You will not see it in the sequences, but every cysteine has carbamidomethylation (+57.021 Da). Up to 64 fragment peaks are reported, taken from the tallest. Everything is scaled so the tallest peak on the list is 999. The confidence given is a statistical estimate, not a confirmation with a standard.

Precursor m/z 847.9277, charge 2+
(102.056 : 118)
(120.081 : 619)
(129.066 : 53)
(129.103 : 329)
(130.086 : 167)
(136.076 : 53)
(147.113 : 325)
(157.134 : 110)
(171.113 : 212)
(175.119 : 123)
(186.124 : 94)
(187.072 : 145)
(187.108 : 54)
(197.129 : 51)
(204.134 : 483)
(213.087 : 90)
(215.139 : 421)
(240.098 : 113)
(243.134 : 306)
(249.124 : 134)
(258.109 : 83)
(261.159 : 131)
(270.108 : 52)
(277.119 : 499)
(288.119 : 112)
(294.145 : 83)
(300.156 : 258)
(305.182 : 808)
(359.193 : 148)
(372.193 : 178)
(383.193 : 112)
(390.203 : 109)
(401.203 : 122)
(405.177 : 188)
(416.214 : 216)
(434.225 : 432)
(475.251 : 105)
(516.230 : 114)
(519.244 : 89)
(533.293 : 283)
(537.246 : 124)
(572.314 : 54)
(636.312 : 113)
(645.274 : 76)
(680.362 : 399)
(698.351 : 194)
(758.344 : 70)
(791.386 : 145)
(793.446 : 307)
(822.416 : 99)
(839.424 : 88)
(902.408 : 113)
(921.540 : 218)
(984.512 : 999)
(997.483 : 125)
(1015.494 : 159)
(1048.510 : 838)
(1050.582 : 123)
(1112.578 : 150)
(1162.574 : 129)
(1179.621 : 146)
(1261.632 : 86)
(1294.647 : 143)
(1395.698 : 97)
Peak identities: 305.18 (y3) | 120.08 (Imm-F) | 204.13 (y2) | 434.23 (y4) | 680.36 (y6) | 129.10 (y1-18) | 147.11 (y1) | 793.45 (y7) | 533.29 (y5) | 300.16 (b3) | 921.54 (y8) | 416.21 (y4-18) | 171.11 (b2) | 698.35 (y12(2+)) | 130.09 (y1-17) | 1015.49 (b9) | 1179.62 (y10) | 187.07 (int GE) | 791.39 (y14(2+)) | 1294.65 (y11) | 261.16 (int LF) | 997.48 (b9-18) | 1050.58 (y9) | 401.20 (b4) | 102.06 (Imm-E) | 516.23 (b5) | 902.41 (b8) | 383.19 (b4-18) | 288.12 (int GET) | 1395.70 (y12) | 186.12 (y2-18) | 1261.63 (b11) | 645.27 (b6) | 187.11 (y2-17) | 270.11 (int GET-18)
Best match: LGETDEEKLFVETGK (0.99)
PTMs: none
Backbone bonds with an ion: 14 of 14
Protein match: Small ribosomal subunit protein mS23 (MRPS23, Q9Y3D9)
Location: 109-123
Neutral mass: 1693.841 Da
Looks chimeric with: EIFEQPESVVNTM[Oxidation]R/2 at m/z 847.91, with 175.12 (y1) | 243.13 (b2) | 390.20 (b3) | 519.24 (b4) | 537.25 (y4) | 636.31 (y5) | 822.42 (y7) | 1048.51 (y9)

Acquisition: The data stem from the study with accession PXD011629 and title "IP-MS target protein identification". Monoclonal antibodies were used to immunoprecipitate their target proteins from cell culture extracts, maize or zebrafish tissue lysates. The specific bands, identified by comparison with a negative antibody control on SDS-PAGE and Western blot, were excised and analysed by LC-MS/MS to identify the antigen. Protease for the digest: trypsin. Ion dissociation was performed by HCD.